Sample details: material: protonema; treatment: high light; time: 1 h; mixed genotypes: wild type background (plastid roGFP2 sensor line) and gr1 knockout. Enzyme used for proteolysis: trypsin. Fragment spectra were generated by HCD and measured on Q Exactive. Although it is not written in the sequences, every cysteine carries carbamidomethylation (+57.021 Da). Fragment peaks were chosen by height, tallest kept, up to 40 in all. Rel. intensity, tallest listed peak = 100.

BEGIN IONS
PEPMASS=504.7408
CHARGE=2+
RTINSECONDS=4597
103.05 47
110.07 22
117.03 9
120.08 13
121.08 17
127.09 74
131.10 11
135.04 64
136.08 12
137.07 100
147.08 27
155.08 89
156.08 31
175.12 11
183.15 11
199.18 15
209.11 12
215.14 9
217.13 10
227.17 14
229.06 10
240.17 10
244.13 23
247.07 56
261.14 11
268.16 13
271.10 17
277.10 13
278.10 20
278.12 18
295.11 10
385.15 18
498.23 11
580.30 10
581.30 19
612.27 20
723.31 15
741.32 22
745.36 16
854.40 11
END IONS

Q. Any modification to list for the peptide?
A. No, none.

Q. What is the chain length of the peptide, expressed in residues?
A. It has 9 residues.

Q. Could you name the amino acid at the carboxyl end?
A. Histidine, written H.

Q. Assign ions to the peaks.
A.
y1 156.08
y2 271.10
y3 385.15
y4 498.23
y5 612.27
y6 741.32
y7 854.40
b2 155.08
b3 268.16
y6-H2O 723.31
b2-H2O 137.07
a2 127.09
a3 240.17
immonium H 110.07

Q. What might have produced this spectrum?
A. GPLENLNDH
Est. probability: 99%

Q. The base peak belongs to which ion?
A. The peak at m/z 137.07 belongs to b2-H2O, i.e. the first 2 residues (GP), charge 1+ after loss of water.

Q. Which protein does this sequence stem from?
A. Chlorophyll a-b binding protein, chloroplastic (PHYPADRAFT_124625, P20866), residues 239 to 247 (other genes whose proteins hold it: 15).

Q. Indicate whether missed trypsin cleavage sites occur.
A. None.

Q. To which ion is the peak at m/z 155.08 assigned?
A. m/z 155.08 is b2: the first 2 residues (GP), charge 1+.